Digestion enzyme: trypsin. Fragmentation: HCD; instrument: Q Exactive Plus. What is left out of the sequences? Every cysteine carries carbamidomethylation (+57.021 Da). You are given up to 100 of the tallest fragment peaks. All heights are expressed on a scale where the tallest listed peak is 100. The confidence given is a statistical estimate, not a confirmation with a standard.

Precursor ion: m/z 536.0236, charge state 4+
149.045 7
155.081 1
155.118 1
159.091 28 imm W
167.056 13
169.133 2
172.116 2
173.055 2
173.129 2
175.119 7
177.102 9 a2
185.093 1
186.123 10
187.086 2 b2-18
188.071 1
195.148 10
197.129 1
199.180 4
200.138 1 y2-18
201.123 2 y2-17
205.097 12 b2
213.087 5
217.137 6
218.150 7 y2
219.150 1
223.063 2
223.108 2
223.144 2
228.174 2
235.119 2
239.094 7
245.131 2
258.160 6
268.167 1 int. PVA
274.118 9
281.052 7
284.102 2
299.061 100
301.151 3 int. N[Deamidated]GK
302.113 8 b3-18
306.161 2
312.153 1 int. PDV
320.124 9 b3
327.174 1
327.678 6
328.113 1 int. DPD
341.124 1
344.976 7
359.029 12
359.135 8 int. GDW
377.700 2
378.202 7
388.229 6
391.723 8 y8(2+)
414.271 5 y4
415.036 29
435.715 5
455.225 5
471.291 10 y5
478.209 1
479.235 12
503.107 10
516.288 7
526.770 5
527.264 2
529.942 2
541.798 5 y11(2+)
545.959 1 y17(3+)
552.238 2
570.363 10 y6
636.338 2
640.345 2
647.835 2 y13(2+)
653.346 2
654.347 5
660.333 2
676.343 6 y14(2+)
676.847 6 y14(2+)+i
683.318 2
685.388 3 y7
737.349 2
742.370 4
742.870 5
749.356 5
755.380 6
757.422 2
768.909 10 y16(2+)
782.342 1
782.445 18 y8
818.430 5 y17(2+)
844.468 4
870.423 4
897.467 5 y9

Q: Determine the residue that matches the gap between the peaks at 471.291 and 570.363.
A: Spacing 99.072 -> valine (V), residue mass 99.068.

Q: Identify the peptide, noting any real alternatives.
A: FGDWVGKGPN[Deamidated]GKDPDVGPVAK 0.95

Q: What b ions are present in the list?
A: b2 and b3.